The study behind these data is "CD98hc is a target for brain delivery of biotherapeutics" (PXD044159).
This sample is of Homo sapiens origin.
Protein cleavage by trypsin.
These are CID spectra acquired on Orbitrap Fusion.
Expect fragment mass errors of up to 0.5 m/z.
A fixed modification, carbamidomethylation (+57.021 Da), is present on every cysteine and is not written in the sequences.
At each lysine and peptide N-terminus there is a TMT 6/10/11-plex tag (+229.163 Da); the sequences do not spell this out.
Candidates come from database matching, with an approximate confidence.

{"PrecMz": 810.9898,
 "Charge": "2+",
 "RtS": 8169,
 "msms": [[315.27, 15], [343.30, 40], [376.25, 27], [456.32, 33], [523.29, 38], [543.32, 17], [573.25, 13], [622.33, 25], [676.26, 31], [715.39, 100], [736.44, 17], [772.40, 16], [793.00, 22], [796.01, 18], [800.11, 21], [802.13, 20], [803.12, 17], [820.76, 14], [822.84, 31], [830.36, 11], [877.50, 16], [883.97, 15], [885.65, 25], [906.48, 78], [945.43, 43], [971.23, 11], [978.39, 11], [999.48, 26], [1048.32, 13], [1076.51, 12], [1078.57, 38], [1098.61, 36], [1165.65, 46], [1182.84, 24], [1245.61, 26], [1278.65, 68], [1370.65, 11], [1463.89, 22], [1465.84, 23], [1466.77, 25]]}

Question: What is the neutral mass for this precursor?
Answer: From (m/z − 1.00728) × 2 we get 1619.965 Da.

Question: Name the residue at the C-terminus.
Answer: K = lysine.

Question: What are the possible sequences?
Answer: {"IISGDVANVFK": "high"}

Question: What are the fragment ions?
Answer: {"376.25": "y1", "523.29": "y2", "622.33": "y3", "736.44": "y4", "906.48": "y6", "1078.57": "y8", "1165.65": "y9", "1278.65": "y10", "343.30": "b1", "456.32": "b2", "543.32": "b3", "715.39": "b5", "999.48": "b8", "1098.61": "b9", "1245.61": "b10", "315.27": "a1", "802.13": "precursor-H2O^2"}

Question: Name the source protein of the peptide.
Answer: Protocadherin Fat 2 (FAT2, Q9NYQ8), residues 73 to 83.